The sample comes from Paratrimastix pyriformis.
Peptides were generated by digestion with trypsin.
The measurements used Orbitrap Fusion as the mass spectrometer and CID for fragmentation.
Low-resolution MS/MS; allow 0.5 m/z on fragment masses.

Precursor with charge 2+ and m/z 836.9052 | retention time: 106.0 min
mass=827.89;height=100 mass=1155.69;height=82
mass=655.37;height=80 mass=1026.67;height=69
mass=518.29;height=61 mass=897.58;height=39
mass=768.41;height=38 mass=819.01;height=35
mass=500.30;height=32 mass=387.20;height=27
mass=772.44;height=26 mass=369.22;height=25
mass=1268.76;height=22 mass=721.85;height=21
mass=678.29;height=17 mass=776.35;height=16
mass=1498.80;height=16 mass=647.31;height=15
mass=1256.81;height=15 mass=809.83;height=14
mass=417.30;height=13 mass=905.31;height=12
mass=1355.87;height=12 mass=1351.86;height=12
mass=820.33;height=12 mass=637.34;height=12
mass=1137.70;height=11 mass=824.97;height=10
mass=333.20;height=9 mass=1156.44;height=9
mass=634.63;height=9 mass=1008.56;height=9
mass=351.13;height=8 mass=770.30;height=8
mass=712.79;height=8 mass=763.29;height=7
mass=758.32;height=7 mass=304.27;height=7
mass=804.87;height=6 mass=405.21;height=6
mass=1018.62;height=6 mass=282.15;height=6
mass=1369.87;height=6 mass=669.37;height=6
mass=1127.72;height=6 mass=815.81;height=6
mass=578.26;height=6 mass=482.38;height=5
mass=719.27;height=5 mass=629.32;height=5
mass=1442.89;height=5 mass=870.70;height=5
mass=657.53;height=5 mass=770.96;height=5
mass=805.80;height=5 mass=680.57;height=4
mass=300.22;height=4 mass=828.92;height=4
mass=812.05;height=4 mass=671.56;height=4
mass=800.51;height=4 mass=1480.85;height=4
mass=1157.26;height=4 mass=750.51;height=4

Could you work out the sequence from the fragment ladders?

With m/z 836.9052 and charge 2+, the precursor has a neutral mass of 1671.796 Da.

y series read C-terminus first; origin at water plus a proton (19.018):
y2 304.27: +285.25 = a gap that could be E + R, or V + W
y3 417.30: +113.03 = L/I
y5 655.37: +238.07 = a gap that could be H + T
y6 768.41: +113.04 = L/I
y7 897.58: +129.17 = E
y8 1026.67: +129.09 = E
y9 1155.69: +129.02 = E
y10 1268.76: +113.07 = L/I
y11 1355.87: +87.11 = S
y12 1442.89: +87.02 = S
From: last y ion; to: whole peptide (MH+); difference: 229.91 = a gap that could be D + D, or E + T, or M + V

b ladder, starting at 1.007 for a proton, read from the N-terminus:
b? 405.21: +404.20 = an open gap
b? 647.31: +242.10 = a gap that could be E + L/I, or N + Q
b? 776.35: +129.04 = E
b? 905.31: +128.96 = E
b? 1018.62: +113.31 = L/I
b? 1256.81: +238.19 = a gap that could be H + T
b? 1369.87: +113.06 = L/I
b? 1498.80: +128.93 = E
End of the b ladder to MH+ - H2O: 155.99 = R

Result: <229.91>SSLEEEL<238.19>LER, incomplete where a mass is shown. L is written for L/I.

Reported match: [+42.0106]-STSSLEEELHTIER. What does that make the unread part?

[+42.0106]-ST weighs 230.090, for the gap of 229.91.
HT weighs 238.107, for the gap of 238.19.
Whole peptide: calculated 1671.795 Da, measured 1671.796.

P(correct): 99%
Peak labels:
827.89 parent-H2O++
1155.69 y9+
655.37 y5+
1026.67 y8+
518.29 y4+ or b5+
897.58 y7+
768.41 y6+
500.30 b5-H2O+
387.20 b4-H2O+
772.44 y13++
1268.76 y10+
721.85 y12++
678.29 y11++
776.35 b7+
1498.80 b13+
647.31 b6+
1256.81 b11+
417.30 y3+
905.31 b8+
1355.87 y11+
1351.86 b12-H2O+
637.34 y5-H2O+
1137.70 b10-H2O+ or y9-H2O+
1008.56 y8-H2O+
758.32 b7-H2O+
304.27 y2+
405.21 b4+
1018.62 b9+
1369.87 b12+
629.32 b6-H2O+
1442.89 y12+
300.22 b3-H2O+
1480.85 b13-H2O+
750.51 y6-H2O+